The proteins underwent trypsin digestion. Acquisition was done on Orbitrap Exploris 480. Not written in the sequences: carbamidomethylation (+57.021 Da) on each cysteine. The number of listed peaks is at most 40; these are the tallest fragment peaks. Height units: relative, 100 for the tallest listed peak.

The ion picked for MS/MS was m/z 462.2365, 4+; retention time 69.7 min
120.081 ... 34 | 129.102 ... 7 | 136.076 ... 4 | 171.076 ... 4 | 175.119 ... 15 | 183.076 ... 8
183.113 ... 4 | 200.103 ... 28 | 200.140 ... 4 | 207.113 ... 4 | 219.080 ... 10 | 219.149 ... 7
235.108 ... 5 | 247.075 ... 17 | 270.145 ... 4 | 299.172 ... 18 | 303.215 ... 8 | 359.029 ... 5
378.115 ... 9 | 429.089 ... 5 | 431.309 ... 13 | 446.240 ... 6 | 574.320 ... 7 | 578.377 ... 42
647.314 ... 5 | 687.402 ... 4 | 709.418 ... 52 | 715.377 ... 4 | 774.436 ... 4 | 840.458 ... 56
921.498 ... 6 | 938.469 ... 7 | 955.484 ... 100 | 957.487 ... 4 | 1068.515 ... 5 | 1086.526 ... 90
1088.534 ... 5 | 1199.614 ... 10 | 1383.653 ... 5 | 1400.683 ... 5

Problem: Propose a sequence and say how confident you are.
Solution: AQVFSNIMDMMFKKR, probability 99%

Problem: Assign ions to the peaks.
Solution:
m/z 175.119: y1
m/z 303.215: y2
m/z 431.309: y3
m/z 578.377: y4
m/z 709.418: y5
m/z 840.458: y6
m/z 955.484: y7
m/z 1086.526: y8
m/z 1199.614: y9
m/z 1400.683: y11
m/z 200.103: b2
m/z 299.172: b3
m/z 446.240: b4
m/z 647.314: b6
m/z 1068.515: y8-H2O
m/z 1383.653: y11-NH3
m/z 183.076: b2-NH3
m/z 207.113: int FS-CO
m/z 219.080: int MD-CO
m/z 235.108: int FS
m/z 247.075: int MD
m/z 378.115: int MDM
m/z 120.081: Imm-F

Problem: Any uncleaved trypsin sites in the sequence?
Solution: The enzyme failed to cut after K13 and K14, giving a count of 2.